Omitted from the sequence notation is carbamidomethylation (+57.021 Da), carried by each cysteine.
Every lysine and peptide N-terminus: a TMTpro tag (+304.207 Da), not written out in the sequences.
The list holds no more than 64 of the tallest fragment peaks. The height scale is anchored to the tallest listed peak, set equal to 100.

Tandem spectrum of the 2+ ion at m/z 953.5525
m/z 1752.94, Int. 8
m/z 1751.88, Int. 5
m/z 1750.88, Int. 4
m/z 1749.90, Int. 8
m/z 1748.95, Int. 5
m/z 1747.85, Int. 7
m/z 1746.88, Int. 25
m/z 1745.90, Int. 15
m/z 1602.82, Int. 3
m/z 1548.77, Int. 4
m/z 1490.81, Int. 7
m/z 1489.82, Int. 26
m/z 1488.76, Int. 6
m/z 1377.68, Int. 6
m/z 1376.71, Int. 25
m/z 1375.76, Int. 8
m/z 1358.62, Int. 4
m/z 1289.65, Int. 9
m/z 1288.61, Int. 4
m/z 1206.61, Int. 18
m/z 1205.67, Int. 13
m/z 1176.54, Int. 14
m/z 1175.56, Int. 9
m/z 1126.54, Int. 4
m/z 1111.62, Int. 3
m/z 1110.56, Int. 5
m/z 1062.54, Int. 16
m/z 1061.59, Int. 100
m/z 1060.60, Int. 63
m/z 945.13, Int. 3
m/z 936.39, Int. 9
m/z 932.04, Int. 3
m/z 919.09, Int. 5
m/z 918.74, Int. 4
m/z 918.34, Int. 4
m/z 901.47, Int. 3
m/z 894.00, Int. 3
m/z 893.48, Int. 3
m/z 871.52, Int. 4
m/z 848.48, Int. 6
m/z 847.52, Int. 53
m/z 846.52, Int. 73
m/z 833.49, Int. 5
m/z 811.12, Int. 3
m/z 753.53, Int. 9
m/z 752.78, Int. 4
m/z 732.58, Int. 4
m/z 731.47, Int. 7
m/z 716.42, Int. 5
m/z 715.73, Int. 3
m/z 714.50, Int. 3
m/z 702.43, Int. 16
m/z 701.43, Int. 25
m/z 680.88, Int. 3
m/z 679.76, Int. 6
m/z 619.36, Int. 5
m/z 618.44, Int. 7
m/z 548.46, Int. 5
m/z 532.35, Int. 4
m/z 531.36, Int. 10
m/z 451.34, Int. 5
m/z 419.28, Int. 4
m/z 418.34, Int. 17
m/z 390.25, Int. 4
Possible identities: {"LLSLDPFDATAVLAR": 0.99}
Calculated monoisotopic mass: 1905.0896 Da
Intensity explained: 35%
Cleavages seen: 6 of 14
Residues the ladder does not order: P6-D8, A9-R15
What each peak is:
846.52	b5+
1060.60	y10+
701.43	y7+
418.34	b1+
1205.67	b8+
531.36	b2+
1175.56	y11+
1375.76	y13+
731.47	b4+
618.44	b3+
1488.76	y14+
1288.61	y12+
419.28	b1+ 13C
390.25	a1+
732.58	b4+ 13C
532.35	b2+ 13C
1358.62	y13-NH3+
714.50	b4-NH3+

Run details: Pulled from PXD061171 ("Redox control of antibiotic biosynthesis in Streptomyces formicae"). The sample originates from Streptomyces formicae. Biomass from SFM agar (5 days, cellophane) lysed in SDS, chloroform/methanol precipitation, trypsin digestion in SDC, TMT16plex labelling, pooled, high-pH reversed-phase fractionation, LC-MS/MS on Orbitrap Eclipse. Recorded for this sample: material: whole-cell biomass; medium: SFM agar; time: 5 days growth. Digestion enzyme: trypsin. The fragmentation method was CID, and the measurements were made on Orbitrap Eclipse. Fragment tolerance: 0.5 m/z.